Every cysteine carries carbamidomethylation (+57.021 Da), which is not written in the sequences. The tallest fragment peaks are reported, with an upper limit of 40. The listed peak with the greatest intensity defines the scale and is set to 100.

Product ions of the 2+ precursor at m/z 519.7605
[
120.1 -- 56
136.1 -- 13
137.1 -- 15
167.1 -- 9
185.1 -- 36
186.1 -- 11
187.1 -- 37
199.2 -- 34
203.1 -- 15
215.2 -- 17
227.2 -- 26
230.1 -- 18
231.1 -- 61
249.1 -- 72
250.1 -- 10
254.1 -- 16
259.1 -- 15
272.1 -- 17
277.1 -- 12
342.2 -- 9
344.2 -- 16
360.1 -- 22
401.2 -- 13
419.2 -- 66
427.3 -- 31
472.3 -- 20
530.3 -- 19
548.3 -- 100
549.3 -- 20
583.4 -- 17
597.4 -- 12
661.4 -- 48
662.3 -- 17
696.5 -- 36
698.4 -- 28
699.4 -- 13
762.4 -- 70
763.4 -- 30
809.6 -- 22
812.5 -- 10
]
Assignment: EFTLEFSR(+10) (0.99)
Elemental formula: C41[13C]6H69N7[15N]4O15
Share of listed intensity explained: 58%
Order not shown by the fragments: E1-F2
Assigned peaks:
[
120.1 -- 56 <immonium F>
136.1 -- 13 <n/a>
137.1 -- 15 <n/a>
167.1 -- 9 <y1-H2O+>
185.1 -- 36 <y1+>
186.1 -- 11 <n/a>
187.1 -- 37 <n/a>
199.2 -- 34 <n/a>
203.1 -- 15 <n/a>
215.2 -- 17 <n/a>
227.2 -- 26 <n/a>
230.1 -- 18 <n/a>
231.1 -- 61 <n/a>
249.1 -- 72 <a2+>
250.1 -- 10 <n/a>
254.1 -- 16 <y2-H2O+>
259.1 -- 15 <b2-H2O+>
272.1 -- 17 <y2+>
277.1 -- 12 <b2+>
342.2 -- 9 <n/a>
344.2 -- 16 <n/a>
360.1 -- 22 <b3-H2O+>
401.2 -- 13 <y3-H2O+>
419.2 -- 66 <y3+>
427.3 -- 31 <n/a>
472.3 -- 20 <n/a>
530.3 -- 19 <y4-H2O+>
548.3 -- 100 <y4+>
549.3 -- 20 <y4+ 13C>
583.4 -- 17 <n/a>
597.4 -- 12 <n/a>
661.4 -- 48 <y5+>
662.3 -- 17 <y5+ 13C>
696.5 -- 36 <n/a>
698.4 -- 28 <n/a>
699.4 -- 13 <n/a>
762.4 -- 70 <y6+>
763.4 -- 30 <y6+ 13C>
809.6 -- 22 <n/a>
812.5 -- 10 <n/a>
]

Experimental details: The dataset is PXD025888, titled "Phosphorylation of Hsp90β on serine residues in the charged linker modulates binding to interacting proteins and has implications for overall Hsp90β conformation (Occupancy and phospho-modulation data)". The material is from Homo sapiens. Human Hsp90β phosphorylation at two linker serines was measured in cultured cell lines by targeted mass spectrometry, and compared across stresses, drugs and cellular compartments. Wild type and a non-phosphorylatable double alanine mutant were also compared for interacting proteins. Spectrometer: Orbitrap Fusion. Low-resolution MS/MS; allow 0.5 m/z on fragment masses.